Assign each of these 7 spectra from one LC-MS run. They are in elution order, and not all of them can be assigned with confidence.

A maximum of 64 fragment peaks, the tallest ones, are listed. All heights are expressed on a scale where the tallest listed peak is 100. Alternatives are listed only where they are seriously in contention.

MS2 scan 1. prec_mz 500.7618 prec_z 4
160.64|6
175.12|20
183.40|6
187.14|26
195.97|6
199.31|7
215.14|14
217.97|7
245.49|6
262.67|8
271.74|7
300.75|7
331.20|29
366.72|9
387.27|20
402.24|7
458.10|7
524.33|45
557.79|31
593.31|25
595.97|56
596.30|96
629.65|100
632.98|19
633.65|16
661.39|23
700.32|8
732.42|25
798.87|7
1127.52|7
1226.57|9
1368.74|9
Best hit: LTLRDESAD(-h2o)DGIAHHLVR
Assignment confidence: 0.45
Lower-ranked matches: LTLRDESADD(-h2o)GIAHHLVR [0.45]
Species: Mycolicibacterium smegmatis
Peaks accounted for for the first candidate: y1 at 175.12 | a2 at 187.14 | b2 at 215.14 | y4++ at 262.67 | y5++ at 331.20 | y6++ at 366.72 | y3 at 387.27 | y4 at 524.33 | y10++ at 557.79 | y11++ at 593.31 | y16+++ at 595.97 | y16+++ M+1 at 596.30 | y17+++ at 629.65 | y5 at 661.39 | y6 at 732.42 | b15-NH3++ at 798.87

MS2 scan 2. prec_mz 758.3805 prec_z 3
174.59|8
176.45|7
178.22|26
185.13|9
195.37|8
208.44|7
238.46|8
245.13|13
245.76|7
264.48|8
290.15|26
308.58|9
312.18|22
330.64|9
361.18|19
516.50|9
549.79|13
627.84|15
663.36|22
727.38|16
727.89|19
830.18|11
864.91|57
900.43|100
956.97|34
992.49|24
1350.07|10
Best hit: AAFALAC(cam)DQAGVPLQRYEHR
Assignment confidence: 0.90
Bonds covered: 9 of 19
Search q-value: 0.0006
Species: Mycolicibacterium smegmatis
Peptide ends: one end was not made by the enzyme
Peaks accounted for: int(AL) at 185.13 | b3 at 290.15 | y2 at 312.18 | b4 at 361.18 | y8++ at 549.79 | y10++ at 627.84 | y11++ at 663.36 | y12++ at 727.38 | y12++ M+1 at 727.89 | y14++ at 864.91 | y15++ at 900.43 | y16++ at 956.97 | y17++ at 992.49

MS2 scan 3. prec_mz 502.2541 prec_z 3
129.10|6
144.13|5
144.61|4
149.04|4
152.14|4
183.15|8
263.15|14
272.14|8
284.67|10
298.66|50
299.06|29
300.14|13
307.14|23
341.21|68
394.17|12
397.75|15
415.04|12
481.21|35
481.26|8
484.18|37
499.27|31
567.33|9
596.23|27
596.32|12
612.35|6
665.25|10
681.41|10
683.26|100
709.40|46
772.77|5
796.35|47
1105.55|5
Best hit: (+26)-C(cam)LKAPILSDSSC(cam)K
Assignment confidence: 0.90
Bonds covered: 9 of 12
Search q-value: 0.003
Species: Bos taurus
Peaks accounted for: y1-H2O at 129.10 | a2 at 272.14 | b5++ at 298.66 | b2 at 300.14 | y2 at 307.14 | y3 at 394.17 | y4 at 481.21 | b4-H2O at 481.26 | b4 at 499.27 | y5 at 596.23 | b5 at 596.32 | y6-H2O at 665.25 | a6 at 681.41 | y6 at 683.26 | b6 at 709.40 | y7 at 796.35

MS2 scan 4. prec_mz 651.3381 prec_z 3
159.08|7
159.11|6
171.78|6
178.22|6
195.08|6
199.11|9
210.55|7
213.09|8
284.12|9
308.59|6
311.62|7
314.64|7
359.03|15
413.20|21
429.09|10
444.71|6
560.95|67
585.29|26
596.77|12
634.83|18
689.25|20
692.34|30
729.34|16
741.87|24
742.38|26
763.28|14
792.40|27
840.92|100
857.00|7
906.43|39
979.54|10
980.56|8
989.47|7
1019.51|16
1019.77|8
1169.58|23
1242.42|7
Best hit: TGIPTVDVGAAQLAMH(cam)SAR
Assignment confidence: 0.30
Lower-ranked matches: TGIPTVDVGAAQLAM(cam)HSAR [0.10]
Peaks accounted for for the first candidate: b2 at 159.08 | int(PT) at 199.11 | y7-NH3++ at 413.20 | y16+++ at 560.95 | y11++ at 585.29 | y12++ at 634.83 | y13++ at 692.34 | y6 at 729.34 | y14++ at 741.87 | y14++ M+1 at 742.38 | y15++ at 792.40 | y16++ at 840.92 | y11 at 1169.58

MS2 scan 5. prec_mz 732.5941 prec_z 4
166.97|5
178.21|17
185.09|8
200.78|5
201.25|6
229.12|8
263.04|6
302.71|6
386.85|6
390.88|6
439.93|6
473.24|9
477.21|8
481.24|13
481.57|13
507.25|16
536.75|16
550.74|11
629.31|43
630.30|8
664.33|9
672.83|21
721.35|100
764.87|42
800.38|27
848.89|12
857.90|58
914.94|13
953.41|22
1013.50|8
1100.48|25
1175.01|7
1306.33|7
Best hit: AASPHSLC(cam)EFIDASPSPFH(cam)VC(cam)ATAAAR
Assignment confidence: 0.35
Peaks accounted for: int(SP) at 185.09 | int(ID) at 229.12 | b9++ at 477.21 | y13+++ at 481.24 | y13+++ M+1 at 481.57 | y9++ at 507.25 | b10++ at 550.74 | y11++ at 629.31 | b7 at 664.33 | y12++ at 672.83 | y13++ at 721.35 | y14++ at 764.87 | y15++ at 800.38 | y16-H2O++ at 848.89 | y16++ at 857.90 | b9 at 953.41 | y9 at 1013.50 | b10 at 1100.48

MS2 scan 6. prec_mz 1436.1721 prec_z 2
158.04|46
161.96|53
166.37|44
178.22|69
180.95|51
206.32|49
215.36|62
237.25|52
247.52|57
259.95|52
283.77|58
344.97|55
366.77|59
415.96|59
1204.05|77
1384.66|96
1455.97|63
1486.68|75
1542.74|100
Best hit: AASPHSLC(cam)EFIDASPSPFHVC(cam)ATAAAR isolated at M+1
Assignment confidence: 0.60
Peaks accounted for: y22++ at 1204.05 | y13 at 1384.66 | b14 at 1486.68 | y15 at 1542.74

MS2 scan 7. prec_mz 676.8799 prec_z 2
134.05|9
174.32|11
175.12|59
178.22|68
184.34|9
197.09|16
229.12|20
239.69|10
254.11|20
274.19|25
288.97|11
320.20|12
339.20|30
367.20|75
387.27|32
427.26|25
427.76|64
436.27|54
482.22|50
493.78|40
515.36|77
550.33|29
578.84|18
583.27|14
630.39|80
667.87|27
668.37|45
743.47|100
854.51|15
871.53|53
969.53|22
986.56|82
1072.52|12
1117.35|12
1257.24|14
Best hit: VN(-nh3)GLDQLDKLVR
Assignment confidence: 0.75
Peaks accounted for: y1 at 175.12 | b2 at 197.09 | int(LD) at 229.12 | b3 at 254.11 | y2 at 274.19 | a4 at 339.20 | b4 at 367.20 | y3 at 387.27 | y7-H2O++ at 427.26 | y7-NH3++ at 427.76 | y7++ at 436.27 | b5 at 482.22 | y8++ at 493.78 | y4 at 515.36 | y9++ at 550.33 | y10++ at 578.84 | y5 at 630.39 | p-H2O++ at 667.87 | p-NH3++ at 668.37 | y6 at 743.47 | y7-NH3 at 854.51 | y7 at 871.53 | y8-NH3 at 969.53 | y8 at 986.56

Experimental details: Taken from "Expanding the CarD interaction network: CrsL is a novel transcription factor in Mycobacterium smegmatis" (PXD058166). Sample origin: Mycolicibacterium smegmatis. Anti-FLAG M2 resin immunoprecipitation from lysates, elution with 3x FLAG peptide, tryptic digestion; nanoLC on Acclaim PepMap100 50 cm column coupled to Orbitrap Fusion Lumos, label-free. Sample details: material: cells; genotype: ApeB-FLAG; treatment: anhydrotetracycline induction; dose: 10 ng/mL anhydrotetracycline; time: exponential phase (6 h); medium: Middlebrook 7H9 with 0.2% glycerol and 0.05% Tween 80; extract: anti-FLAG immunoprecipitation eluate. Proteins were proteolysed with trypsin. Instrument and fragmentation method: Orbitrap Fusion Lumos, HCD.